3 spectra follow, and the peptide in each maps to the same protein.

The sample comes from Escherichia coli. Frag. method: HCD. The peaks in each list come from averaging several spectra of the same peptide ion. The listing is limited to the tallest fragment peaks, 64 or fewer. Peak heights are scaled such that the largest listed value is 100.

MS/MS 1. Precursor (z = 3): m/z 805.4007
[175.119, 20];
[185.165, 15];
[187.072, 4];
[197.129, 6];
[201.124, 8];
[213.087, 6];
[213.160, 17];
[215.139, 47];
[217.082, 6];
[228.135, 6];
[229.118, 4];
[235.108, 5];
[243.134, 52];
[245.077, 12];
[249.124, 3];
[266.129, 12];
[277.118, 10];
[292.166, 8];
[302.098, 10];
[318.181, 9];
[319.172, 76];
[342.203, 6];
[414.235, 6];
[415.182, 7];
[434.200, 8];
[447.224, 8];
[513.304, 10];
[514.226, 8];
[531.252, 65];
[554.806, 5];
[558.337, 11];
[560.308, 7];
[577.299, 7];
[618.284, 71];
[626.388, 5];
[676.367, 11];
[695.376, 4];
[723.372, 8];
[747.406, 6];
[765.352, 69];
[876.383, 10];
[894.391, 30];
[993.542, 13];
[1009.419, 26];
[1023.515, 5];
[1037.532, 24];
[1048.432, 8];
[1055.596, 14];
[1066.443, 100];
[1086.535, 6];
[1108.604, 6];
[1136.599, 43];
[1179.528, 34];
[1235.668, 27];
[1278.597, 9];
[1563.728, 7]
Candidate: LEFGLYKGEVVLGDEFSPDGSR
Estimated probability: 0.99
Explained peaks:
[175.119, 20] y1;
[185.165, 15] internal VL-CO;
[187.072, 4] internal GE;
[197.129, 6] n/a;
[201.124, 8] internal EV-CO;
[213.087, 6] internal PD;
[213.160, 17] internal VL;
[215.139, 47] a2;
[217.082, 6] internal DE-CO;
[228.135, 6] n/a;
[229.118, 4] internal EV;
[235.108, 5] internal FS;
[243.134, 52] b2;
[245.077, 12] internal DE;
[249.124, 3] internal EF-CO;
[266.129, 12] y5(2+);
[277.118, 10] internal EF;
[292.166, 8] internal YK;
[302.098, 10] internal GDE;
[318.181, 9] internal FGL;
[319.172, 76] y3;
[342.203, 6] n/a;
[414.235, 6] internal KGEV;
[415.182, 7] internal LGDE;
[434.200, 8] y4;
[447.224, 8] b4;
[513.304, 10] n/a;
[514.226, 8] y5-NH3;
[531.252, 65] y5;
[554.806, 5] n/a;
[558.337, 11] n/a;
[560.308, 7] b5;
[577.299, 7] n/a;
[618.284, 71] y6;
[626.388, 5] n/a;
[676.367, 11] n/a;
[695.376, 4] a6;
[723.372, 8] b6;
[747.406, 6] n/a;
[765.352, 69] y7;
[876.383, 10] y8-H2O;
[894.391, 30] y8;
[993.542, 13] n/a;
[1009.419, 26] y9;
[1023.515, 5] n/a;
[1037.532, 24] b9;
[1048.432, 8] y10-H2O;
[1055.596, 14] n/a;
[1066.443, 100] y10;
[1086.535, 6] y20(2+);
[1108.604, 6] a10;
[1136.599, 43] b10;
[1179.528, 34] y11;
[1235.668, 27] b11;
[1278.597, 9] y12;
[1563.728, 7] y15

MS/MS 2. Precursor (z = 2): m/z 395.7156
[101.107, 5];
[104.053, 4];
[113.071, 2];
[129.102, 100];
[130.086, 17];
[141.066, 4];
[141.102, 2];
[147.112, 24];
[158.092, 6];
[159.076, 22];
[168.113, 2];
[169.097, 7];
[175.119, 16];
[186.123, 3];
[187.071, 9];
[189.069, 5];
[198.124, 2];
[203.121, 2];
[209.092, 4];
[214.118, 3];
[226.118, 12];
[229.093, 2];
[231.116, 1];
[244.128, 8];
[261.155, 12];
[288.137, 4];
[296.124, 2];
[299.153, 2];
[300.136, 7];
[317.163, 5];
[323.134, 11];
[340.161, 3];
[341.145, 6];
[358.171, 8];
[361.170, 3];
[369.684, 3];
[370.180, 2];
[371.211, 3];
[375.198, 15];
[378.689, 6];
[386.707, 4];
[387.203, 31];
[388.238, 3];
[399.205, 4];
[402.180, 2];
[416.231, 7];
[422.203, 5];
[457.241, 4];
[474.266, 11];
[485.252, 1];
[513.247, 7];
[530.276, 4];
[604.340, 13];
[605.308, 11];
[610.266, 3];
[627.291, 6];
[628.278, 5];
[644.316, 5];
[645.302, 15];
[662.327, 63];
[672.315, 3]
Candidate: KGMVNNK
Estimated probability: 0.99
Explained peaks:
[101.107, 5] a1;
[104.053, 4] immonium M;
[113.071, 2] n/a;
[129.102, 100] y1-H2O;
[130.086, 17] y1-NH3;
[141.066, 4] n/a;
[141.102, 2] n/a;
[147.112, 24] y1;
[158.092, 6] n/a;
[159.076, 22] n/a;
[168.113, 2] b2-H2O;
[169.097, 7] b2-NH3;
[175.119, 16] n/a;
[186.123, 3] b2;
[187.071, 9] n/a;
[189.069, 5] internal GM;
[198.124, 2] n/a;
[203.121, 2] internal MV-CO;
[209.092, 4] n/a;
[214.118, 3] internal VN;
[226.118, 12] n/a;
[229.093, 2] internal NN;
[231.116, 1] internal MV;
[244.128, 8] y2-NH3;
[261.155, 12] y2;
[288.137, 4] internal GMV;
[296.124, 2] n/a;
[299.153, 2] b3-H2O;
[300.136, 7] b3-NH3;
[317.163, 5] b3;
[323.134, 11] n/a;
[340.161, 3] n/a;
[341.145, 6] n/a;
[358.171, 8] y3-NH3;
[361.170, 3] n/a;
[369.684, 3] n/a;
[370.180, 2] n/a;
[371.211, 3] n/a;
[375.198, 15] y3;
[378.689, 6] n/a;
[386.707, 4] parent-H2O(2+);
[387.203, 31] parent-NH3(2+);
[388.238, 3] a4;
[399.205, 4] b4-NH3;
[402.180, 2] internal GMVN;
[416.231, 7] b4;
[422.203, 5] n/a;
[457.241, 4] y4-NH3;
[474.266, 11] y4;
[485.252, 1] n/a;
[513.247, 7] b5-NH3;
[530.276, 4] b5;
[604.340, 13] n/a;
[605.308, 11] y5;
[610.266, 3] n/a;
[627.291, 6] b6-NH3;
[628.278, 5] n/a;
[644.316, 5] b6;
[645.302, 15] y6-NH3;
[662.327, 63] y6;
[672.315, 3] n/a

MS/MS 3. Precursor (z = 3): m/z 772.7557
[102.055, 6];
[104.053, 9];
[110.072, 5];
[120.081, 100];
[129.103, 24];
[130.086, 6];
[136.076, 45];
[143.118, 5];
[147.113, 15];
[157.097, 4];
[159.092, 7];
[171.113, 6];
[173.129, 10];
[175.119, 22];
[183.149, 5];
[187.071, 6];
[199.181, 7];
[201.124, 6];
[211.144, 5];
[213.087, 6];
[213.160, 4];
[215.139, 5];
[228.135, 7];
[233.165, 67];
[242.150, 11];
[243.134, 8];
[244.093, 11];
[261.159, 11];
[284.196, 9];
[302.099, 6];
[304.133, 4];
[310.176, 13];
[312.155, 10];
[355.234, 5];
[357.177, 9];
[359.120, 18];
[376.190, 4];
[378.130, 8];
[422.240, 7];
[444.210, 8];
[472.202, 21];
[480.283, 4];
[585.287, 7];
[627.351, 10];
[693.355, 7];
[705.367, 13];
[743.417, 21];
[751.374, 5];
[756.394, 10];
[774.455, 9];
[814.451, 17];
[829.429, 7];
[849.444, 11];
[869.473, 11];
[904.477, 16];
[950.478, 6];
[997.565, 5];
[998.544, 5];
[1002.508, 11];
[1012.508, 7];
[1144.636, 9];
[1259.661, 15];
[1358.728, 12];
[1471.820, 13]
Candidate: LFDDAGLILVDFKLEFGLYK
Estimated probability: 0.99
Explained peaks:
[102.055, 6] immonium E;
[104.053, 9] n/a;
[110.072, 5] n/a;
[120.081, 100] immonium F;
[129.103, 24] y1-H2O;
[130.086, 6] y1-NH3;
[136.076, 45] immonium Y;
[143.118, 5] internal GL-CO;
[147.113, 15] y1;
[157.097, 4] n/a;
[159.092, 7] n/a;
[171.113, 6] internal GL;
[173.129, 10] n/a;
[175.119, 22] n/a;
[183.149, 5] n/a;
[187.071, 6] internal DA;
[199.181, 7] n/a;
[201.124, 6] n/a;
[211.144, 5] n/a;
[213.087, 6] n/a;
[213.160, 4] internal LV;
[215.139, 5] internal LE-CO;
[228.135, 7] n/a;
[233.165, 67] a2;
[242.150, 11] internal AGL;
[243.134, 8] internal LE;
[244.093, 11] internal DAG;
[261.159, 11] b2;
[284.196, 9] internal GLI;
[302.099, 6] internal DDA;
[304.133, 4] n/a;
[310.176, 13] y2;
[312.155, 10] n/a;
[355.234, 5] internal AGLI;
[357.177, 9] internal DAGL;
[359.120, 18] internal DDAG;
[376.190, 4] b3;
[378.130, 8] internal FDD;
[422.240, 7] n/a;
[444.210, 8] n/a;
[472.202, 21] n/a;
[480.283, 4] y4;
[585.287, 7] n/a;
[627.351, 10] y5;
[693.355, 7] n/a;
[705.367, 13] n/a;
[743.417, 21] n/a;
[751.374, 5] n/a;
[756.394, 10] y6;
[774.455, 9] n/a;
[814.451, 17] n/a;
[829.429, 7] n/a;
[849.444, 11] n/a;
[869.473, 11] y7;
[904.477, 16] n/a;
[950.478, 6] n/a;
[997.565, 5] y8;
[998.544, 5] n/a;
[1002.508, 11] n/a;
[1012.508, 7] n/a;
[1144.636, 9] y9;
[1259.661, 15] y10;
[1358.728, 12] y11;
[1471.820, 13] y12

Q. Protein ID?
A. Phosphoribosylaminoimidazole-succinocarboxamide synthase (purC, P0A7D7).

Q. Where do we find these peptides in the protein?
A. KGMVNNK (46-52), LFDDAGLILVDFKLEFGLYK (165-184), LEFGLYKGEVVLGDEFSPDGSR (178-199).

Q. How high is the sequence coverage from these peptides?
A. 18%, that is 42 of 237 residues.